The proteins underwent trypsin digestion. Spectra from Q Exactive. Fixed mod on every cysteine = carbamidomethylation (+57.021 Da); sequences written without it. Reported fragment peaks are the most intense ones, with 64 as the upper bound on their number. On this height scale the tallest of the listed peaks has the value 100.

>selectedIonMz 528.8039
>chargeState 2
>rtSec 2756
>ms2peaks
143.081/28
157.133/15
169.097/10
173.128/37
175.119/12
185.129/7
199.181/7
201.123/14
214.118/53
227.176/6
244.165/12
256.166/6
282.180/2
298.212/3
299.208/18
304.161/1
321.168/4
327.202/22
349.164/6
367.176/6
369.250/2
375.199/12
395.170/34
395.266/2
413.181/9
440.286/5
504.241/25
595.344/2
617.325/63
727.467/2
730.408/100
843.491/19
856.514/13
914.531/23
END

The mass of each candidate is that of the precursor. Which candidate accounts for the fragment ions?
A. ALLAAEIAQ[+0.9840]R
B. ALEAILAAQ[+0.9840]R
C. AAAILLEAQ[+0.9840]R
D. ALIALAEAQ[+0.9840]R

C; AAAILLEAQ[+0.9840]R.

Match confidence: 99%
Peak annotations:
b2: 143.081
internal AI-28: 157.133
y1: 175.119
internal AI: 185.129
internal IL-28: 199.181
b3: 214.118
internal IL: 227.176
internal AAI: 256.166
internal AIL: 298.212
a4: 299.208
y2: 304.161
b4: 327.202
internal AAIL: 369.250
y3: 375.199
b5: 440.286
y4: 504.241
y5: 617.325
y6: 730.408
y7: 843.491
y8: 914.531